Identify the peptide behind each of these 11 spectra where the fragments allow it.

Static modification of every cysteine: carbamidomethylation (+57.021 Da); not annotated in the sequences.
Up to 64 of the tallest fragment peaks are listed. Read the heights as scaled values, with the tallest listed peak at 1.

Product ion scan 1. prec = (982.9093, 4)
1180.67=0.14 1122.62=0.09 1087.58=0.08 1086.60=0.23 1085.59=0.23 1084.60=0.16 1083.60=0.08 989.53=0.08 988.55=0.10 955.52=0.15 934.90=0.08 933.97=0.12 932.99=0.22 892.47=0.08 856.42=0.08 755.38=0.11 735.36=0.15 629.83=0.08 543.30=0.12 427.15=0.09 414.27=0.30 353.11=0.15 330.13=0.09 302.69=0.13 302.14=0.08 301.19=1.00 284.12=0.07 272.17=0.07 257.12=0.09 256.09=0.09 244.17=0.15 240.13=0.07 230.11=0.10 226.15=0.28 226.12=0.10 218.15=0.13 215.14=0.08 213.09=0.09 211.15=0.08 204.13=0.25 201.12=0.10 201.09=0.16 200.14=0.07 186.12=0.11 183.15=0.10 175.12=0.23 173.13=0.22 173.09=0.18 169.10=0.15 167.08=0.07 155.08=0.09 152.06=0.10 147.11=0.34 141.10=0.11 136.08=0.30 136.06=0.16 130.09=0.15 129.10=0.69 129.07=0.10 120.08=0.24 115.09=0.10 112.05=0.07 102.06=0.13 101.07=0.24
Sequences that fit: {"KGAQANNATES(+79.97)GDEDDDAS(+79.97)DVDYFAPKPTPEELAAK as its M+2 isotope": 0.25, "KGAQANNATES(+79.97)GDEDDDASDVDY(+79.97)FAPKPTPEELAAK as its M+2 isotope": 0.15, "KGAQANNATESGDEDDDAS(+79.97)DVDY(+79.97)FAPKPTPEELAAK as its M+2 isotope": 0.10}
The fragments leave the site open.
Fragment ions (best match): y1 147.11; y2 218.15; y9 955.52; y10 1083.60; y11 1180.67; b2 186.12; b8 755.38; b9 856.42; y1-H2O 129.10; y1-NH3 130.09; y2-H2O 200.14; y2-NH3 201.12; b2-NH3 169.10; b3-NH3 240.13; b3-H2O++ 120.08; GAQ internal 257.12; ATE-H2O internal 284.12; ATE internal 302.14; DVD internal 330.13; Q immonium 101.07; E immonium 102.06; Y immonium 136.08; y10 13C 1084.60; y10 13C2 1085.59; y10 13C3 1086.60

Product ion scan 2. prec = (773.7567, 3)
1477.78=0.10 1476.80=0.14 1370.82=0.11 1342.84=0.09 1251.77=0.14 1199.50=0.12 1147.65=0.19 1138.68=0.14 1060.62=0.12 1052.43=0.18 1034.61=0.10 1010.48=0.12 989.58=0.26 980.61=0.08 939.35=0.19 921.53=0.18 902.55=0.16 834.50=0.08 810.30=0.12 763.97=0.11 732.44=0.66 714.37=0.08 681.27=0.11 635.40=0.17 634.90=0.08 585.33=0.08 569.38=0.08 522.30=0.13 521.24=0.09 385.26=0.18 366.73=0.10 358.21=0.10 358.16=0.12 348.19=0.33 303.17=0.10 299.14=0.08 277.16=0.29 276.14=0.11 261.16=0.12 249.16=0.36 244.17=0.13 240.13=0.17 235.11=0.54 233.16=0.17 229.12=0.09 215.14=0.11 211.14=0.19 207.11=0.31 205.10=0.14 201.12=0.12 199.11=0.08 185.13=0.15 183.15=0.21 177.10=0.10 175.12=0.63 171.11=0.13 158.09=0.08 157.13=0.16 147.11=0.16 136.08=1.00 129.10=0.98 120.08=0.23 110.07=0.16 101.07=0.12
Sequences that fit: {"KVEEVEKPTMSASGLPLFVTR as its M+1 isotope": 0.99}
Cleavages seen: 11 of 20
Fragment ions: y1 175.12; y4 522.30; y5 635.40; y6 732.44; y6++ 366.73; y8 902.55; y9 989.58; y10 1060.62; y11 1147.65; y14 1476.80; b5 585.33; b6 714.37; y1-NH3 158.09; y3-NH3 358.21; b2-NH3 211.14; FVT internal 348.19; VEE internal 358.16; F immonium 120.08

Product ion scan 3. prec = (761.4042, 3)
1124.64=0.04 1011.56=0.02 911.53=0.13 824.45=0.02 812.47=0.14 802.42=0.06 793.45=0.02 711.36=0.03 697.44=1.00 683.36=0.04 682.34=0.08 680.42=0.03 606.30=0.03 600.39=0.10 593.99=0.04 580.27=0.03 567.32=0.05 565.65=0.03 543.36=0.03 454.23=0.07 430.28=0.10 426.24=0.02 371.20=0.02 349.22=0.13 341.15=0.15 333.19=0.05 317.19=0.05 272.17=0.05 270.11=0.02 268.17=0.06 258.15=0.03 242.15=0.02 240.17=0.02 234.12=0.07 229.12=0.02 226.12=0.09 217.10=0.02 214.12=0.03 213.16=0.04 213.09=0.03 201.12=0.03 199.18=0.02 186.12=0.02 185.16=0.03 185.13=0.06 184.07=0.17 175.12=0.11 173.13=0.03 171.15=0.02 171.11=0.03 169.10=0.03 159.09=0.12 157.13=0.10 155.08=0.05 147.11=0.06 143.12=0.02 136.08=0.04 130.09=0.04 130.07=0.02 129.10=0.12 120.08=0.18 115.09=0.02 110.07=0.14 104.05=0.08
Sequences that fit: {"SGLPQDLLDSMGGVVDPGILAAR as its M+1 isotope": 0.99}
Cleavages seen: 12 of 22
Fragment ions: y1 175.12; y3 317.19; y4 430.28; y5 543.36; y6 600.39; y7 697.44; y7++ 349.22; y8 812.47; y9 911.53; y12 1124.64; b3 258.15; b7 711.36; b8 824.45; b6-H2O 580.27; GL-CO internal 143.12; PG internal 155.08; LA-CO internal 157.13; GL internal 171.11; LA internal 185.13; DL-CO internal 201.12; DP internal 213.09; GGV internal 214.12; PQ internal 226.12; DL internal 229.12; GLP internal 268.17; DPG internal 270.11; PQD internal 341.15; GVVD internal 371.20; LPQD internal 454.23; PQDLL internal 567.32; PQDLLD internal 682.34; M immonium 104.05

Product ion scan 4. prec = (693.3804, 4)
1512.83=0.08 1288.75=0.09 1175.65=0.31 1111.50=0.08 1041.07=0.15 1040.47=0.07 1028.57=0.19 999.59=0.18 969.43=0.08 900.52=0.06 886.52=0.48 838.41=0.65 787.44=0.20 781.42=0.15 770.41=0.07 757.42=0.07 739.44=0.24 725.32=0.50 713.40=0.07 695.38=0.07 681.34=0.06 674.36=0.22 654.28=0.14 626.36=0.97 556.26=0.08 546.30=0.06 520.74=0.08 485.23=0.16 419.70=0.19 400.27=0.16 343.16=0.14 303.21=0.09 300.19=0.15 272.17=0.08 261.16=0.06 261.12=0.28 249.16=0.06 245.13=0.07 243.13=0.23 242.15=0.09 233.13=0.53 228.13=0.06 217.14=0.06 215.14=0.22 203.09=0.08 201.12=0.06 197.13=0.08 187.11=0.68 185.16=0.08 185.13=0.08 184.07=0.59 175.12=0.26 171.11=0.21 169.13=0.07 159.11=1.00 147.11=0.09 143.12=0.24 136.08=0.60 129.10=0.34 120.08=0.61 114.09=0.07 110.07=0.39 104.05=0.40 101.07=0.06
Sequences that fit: {"SVLEPYLDNLLSHLFQLLQNEKR as its M+1 isotope": 0.98}
Cleavages seen: 14 of 22
Fragment ions: y1 175.12; y2 303.21; y4 546.30; y5 674.36; y6 787.44; y7 900.52; y8 1028.57; y9 1175.65; y10 1288.75; y11++ 713.40; y12 1512.83; y17++ 1041.07; b2 187.11; b3 300.19; y6-NH3 770.41; a2 159.11; LDN internal 343.16; Q immonium 101.07; H immonium 110.07; F immonium 120.08; Y immonium 136.08

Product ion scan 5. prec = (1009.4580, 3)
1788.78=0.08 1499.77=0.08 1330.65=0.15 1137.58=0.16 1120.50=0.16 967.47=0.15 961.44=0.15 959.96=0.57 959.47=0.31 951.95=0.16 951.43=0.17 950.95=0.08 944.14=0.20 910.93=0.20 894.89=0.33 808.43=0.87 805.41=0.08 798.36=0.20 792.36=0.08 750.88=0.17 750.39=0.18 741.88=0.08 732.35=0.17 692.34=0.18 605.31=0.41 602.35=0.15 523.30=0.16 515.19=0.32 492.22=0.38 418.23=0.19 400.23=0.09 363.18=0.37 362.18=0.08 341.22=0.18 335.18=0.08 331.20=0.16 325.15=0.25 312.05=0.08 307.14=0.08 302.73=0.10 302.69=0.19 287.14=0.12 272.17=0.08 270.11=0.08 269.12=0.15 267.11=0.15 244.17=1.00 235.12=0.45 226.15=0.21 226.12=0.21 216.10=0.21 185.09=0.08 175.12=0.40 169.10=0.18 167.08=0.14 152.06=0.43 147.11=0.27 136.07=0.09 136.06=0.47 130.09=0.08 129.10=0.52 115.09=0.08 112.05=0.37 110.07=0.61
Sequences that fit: {"GRDNS(+79.97)VGSQS(+79.97)PAPLPHQTLDPTSPPGPR as its M+1 isotope": 0.35, "GRDNSVGS(+79.97)QS(+79.97)PAPLPHQTLDPTSPPGPR as its M+1 isotope": 0.20}
The fragments leave the site open.
Fragment ions (best match): y1 175.12; y2 272.17; y5 523.30; y8 808.43; y11 1137.58; y14 1499.77; y14++ 750.39; y14-NH3++ 741.88; H immonium 110.07

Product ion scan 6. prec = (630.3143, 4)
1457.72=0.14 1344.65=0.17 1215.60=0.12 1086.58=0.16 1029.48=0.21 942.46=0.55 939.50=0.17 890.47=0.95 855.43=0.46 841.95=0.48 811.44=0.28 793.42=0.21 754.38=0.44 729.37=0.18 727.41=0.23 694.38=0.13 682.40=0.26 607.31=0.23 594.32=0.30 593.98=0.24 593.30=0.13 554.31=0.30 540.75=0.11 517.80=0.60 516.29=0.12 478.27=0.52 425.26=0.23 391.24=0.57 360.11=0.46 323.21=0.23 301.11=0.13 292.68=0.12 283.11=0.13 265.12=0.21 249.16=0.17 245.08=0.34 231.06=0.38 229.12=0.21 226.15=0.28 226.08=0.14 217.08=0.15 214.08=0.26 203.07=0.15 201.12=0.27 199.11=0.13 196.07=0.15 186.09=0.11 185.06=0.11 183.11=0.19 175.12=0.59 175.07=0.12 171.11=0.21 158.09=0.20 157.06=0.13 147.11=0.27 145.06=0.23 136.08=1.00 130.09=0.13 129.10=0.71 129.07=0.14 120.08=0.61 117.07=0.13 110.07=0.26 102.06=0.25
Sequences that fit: {"IDDEYTPPKIEEFQEKEHLR as its M+2 isotope": 0.99}
Cleavages seen: 14 of 19
Fragment ions: y1 175.12; y3 425.26; y4 554.31; y5 682.40; y6 811.44; y7 939.50; y8 1086.58; y9 1215.60; y10 1344.65; y11 1457.72; y11++ 729.37; y12++ 793.42; y13++ 841.95; y14++ 890.47; y14+++ 593.98; b2 229.12; y1-NH3 158.09; a2 201.12; PPK internal 323.21; DDE internal 360.11; PPKIEE internal 694.38; E immonium 102.06; H immonium 110.07; F immonium 120.08; Y immonium 136.08; y14+++ 13C 594.32

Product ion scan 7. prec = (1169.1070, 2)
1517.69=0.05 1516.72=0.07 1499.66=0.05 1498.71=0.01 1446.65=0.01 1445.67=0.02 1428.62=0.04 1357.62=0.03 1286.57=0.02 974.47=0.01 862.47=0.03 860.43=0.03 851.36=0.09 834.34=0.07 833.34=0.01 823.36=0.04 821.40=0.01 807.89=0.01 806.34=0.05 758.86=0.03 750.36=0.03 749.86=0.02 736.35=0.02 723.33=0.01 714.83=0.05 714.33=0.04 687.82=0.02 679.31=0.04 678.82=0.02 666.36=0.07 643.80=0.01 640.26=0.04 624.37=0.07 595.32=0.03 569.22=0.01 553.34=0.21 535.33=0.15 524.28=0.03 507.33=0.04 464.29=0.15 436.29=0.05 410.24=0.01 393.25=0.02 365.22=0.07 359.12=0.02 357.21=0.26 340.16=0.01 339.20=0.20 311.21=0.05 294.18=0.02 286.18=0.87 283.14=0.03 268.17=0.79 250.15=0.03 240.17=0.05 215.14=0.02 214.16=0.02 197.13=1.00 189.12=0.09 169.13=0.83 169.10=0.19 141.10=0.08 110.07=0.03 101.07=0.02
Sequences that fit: {"QDDLNAGHPGQGLAAAPVAPVAPVA as its M+1 isotope": 0.90}
Cleavages seen: 10 of 24
Fragment ions: y2 189.12; y3 286.18; y4 357.21; y6 553.34; y7 624.37; b3 359.12; b8 851.36; b14++ 687.82; b15 1445.67; b15++ 723.33; b16 1516.72; b16++ 758.86; y3-H2O 268.17; y4-H2O 339.20; b5-NH3 569.22; b6-NH3 640.26; b8-H2O 833.34; b8-NH3 834.34; b13-NH3 1286.57; b13-NH3++ 643.80; b14-NH3 1357.62; b14-H2O++ 678.82; b14-NH3++ 679.31; b15-H2O++ 714.33; b15-NH3++ 714.83; b16-H2O 1498.71; b16-H2O++ 749.86; b16-NH3++ 750.36; a1 101.07; PGQ internal 283.14; PGQG internal 340.16; PVAP internal 365.22; PVAPV internal 464.29; PGQGLA internal 524.28; PVAPVA internal 535.33; H immonium 110.07

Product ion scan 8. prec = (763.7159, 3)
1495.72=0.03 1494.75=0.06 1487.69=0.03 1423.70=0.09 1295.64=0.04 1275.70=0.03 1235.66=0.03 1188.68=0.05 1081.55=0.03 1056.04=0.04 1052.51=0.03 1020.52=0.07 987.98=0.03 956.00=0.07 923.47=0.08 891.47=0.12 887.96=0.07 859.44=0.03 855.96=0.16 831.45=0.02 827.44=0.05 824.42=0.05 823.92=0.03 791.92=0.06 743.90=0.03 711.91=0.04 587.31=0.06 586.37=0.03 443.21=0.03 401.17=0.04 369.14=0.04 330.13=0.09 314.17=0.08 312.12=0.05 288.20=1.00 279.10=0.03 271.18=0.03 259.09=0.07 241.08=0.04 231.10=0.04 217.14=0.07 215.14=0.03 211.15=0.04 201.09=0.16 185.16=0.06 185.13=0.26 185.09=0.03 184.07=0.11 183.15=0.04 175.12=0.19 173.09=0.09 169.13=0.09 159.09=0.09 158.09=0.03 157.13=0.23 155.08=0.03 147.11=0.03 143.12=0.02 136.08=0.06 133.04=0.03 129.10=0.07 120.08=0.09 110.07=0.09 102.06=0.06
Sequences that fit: {"IAEEAGACAVM(+15.99)ALERIPSDIR as its M+1 isotope": 0.99}
Cleavages seen: 10 of 20
Fragment ions: y1 175.12; y2 288.20; y5 587.31; y13++ 743.90; y14++ 823.92; y15++ 859.44; y16++ 887.96; y17++ 923.47; y18++ 987.98; y19++ 1052.51; b2 185.13; b3 314.17; b4 443.21; y1-NH3 158.09; y2-NH3 271.18; y13-CH4SO++ 711.91; y14-CH4SO++ 791.92; y15-CH4SO++ 827.44; y16-CH4SO++ 855.96; y17-CH4SO++ 891.47; y18-CH4SO++ 956.00; y19-CH4SO++ 1020.52; a2 157.13; AE-CO internal 173.09; IP-CO internal 183.15; PS internal 185.09; AE internal 201.09; IP internal 211.15; EE-CO internal 231.10; EE-H2O internal 241.08; EE internal 259.09; AEE-H2O internal 312.12; AEE internal 330.13; AEEA internal 401.17; E immonium 102.06; C(cam) immonium 133.04; y14++ 13C 824.42

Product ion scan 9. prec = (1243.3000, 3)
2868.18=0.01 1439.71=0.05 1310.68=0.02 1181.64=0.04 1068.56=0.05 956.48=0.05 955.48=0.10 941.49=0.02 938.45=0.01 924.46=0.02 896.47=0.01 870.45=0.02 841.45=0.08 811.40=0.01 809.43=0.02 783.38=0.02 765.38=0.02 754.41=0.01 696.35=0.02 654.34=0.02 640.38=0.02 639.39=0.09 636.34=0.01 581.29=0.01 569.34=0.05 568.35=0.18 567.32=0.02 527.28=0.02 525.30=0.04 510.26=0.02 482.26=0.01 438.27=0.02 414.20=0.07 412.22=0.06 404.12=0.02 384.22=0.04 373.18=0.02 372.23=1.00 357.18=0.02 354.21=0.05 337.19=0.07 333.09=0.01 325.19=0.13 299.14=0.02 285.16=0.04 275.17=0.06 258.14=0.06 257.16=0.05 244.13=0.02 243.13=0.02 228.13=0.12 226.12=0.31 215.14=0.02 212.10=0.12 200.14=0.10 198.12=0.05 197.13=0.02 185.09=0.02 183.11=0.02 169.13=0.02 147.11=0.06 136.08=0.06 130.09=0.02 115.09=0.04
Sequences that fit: {"NIGEITELAGCDYLTISPNLLEELLNSDAPVPQK as its M+1 isotope": 0.90, "NIGEITELAGCDYLTISPN(+0.98)LLEELLNSDAPVPQK": 0.10}
Either deamidation, or the instrument picked a heavier isotope.
Cleavages seen: 18 of 33
Fragment ions (best match): y1 147.11; y2 275.17; y3 372.23; y5 568.35; y6 639.39; y7 754.41; y8 841.45; y9 955.48; y10 1068.56; y11 1181.64; y12 1310.68; y13 1439.71; b2 228.13; b3 285.16; b4 414.20; b5 527.28; b8 870.45; b9 941.49; y1-NH3 130.09; y2-NH3 258.14; y3-H2O 354.21; y8-H2O++ 412.22; y9-NH3 938.45; b5-NH3 510.26; b9-NH3 924.46; a2 200.14; a3 257.16; PV-CO internal 169.13; SP internal 185.09; PV internal 197.13; PQ-CO internal 198.12; PN internal 212.10; IT internal 215.14; PQ internal 226.12; EI internal 243.13; SPN internal 299.14; PNL internal 325.19; GCD internal 333.09; AGCD internal 404.12; PNLL internal 438.27; PNLLE internal 567.32; PNLLEE internal 696.35; Y immonium 136.08

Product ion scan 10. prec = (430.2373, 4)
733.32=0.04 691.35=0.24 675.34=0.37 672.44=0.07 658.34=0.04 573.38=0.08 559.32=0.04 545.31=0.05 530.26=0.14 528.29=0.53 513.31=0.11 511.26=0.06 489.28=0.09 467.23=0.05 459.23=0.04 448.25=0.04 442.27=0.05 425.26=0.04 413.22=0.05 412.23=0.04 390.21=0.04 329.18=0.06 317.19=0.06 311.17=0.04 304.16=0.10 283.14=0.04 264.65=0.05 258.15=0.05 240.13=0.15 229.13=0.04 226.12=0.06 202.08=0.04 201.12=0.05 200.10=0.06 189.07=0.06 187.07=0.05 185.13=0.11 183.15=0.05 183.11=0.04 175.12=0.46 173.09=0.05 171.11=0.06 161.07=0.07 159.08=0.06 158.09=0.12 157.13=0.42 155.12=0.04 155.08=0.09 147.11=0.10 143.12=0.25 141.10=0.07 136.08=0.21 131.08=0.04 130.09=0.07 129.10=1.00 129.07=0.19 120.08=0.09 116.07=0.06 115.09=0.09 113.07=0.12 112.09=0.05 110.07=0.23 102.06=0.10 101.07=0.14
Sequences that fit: {"ALKEAPSAEKYPNAAR as its M+2 isotope": 0.85}
Cleavages seen: 7 of 15
Fragment ions: y1 175.12; y3 317.19; y5 528.29; y5++ 264.65; y6 691.35; y14+++ 511.26; b2 185.13; b4 442.27; b5 513.31; y1-NH3 158.09; y2-NH3 229.13; a2 157.13; PNA internal 283.14; KEA-H2O internal 311.17; KEA internal 329.18; E immonium 102.06; R-NH3 immonium 112.09; Y immonium 136.08

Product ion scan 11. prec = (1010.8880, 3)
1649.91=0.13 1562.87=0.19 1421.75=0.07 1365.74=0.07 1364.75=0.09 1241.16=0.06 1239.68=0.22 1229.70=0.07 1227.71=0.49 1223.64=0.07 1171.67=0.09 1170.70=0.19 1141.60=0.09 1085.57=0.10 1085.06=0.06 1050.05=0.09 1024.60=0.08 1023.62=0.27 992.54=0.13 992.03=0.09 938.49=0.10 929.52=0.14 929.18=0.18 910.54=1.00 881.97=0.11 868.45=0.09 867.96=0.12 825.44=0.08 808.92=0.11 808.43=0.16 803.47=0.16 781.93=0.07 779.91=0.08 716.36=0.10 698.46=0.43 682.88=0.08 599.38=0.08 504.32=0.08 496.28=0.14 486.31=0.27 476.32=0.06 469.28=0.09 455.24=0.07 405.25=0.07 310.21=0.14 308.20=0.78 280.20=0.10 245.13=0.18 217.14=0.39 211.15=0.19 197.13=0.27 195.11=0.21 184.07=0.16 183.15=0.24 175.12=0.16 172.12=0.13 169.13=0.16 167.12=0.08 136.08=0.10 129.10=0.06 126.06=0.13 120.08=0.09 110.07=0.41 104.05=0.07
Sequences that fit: {"MLPPIPVLADYGISPTHGFLPDVLPLTR as its M+1 isotope": 0.99}
Cleavages seen: 16 of 27
Fragment ions: y1 175.12; y4 486.31; y5 599.38; y6 698.46; y8 910.54; y9 1023.62; y10 1170.70; y11 1227.71; y12 1364.75; y12++ 682.88; y14 1562.87; y14++ 781.93; y15 1649.91; y15++ 825.44; y18++ 992.03; y20++ 1085.06; y21++ 1141.60; y23++ 1239.68; y26+++ 929.18; b2 245.13; y4-NH3 469.28; a2 217.14; PP-CO internal 167.12; PV-CO internal 169.13; LP-CO internal 183.15; PP internal 195.11; PV internal 197.13; LP internal 211.15; LPP internal 308.20; IPV internal 310.21; PPIP internal 405.25; HGFL internal 455.24; PPIPV internal 504.32; M immonium 104.05; H immonium 110.07; F immonium 120.08; Y immonium 136.08; y18++ 13C 992.54

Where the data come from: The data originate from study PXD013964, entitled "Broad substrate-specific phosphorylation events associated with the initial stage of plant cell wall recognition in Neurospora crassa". Sample: Neurospora crassa. Cleavage enzyme: trypsin. Mass spectrometer: Q Exactive.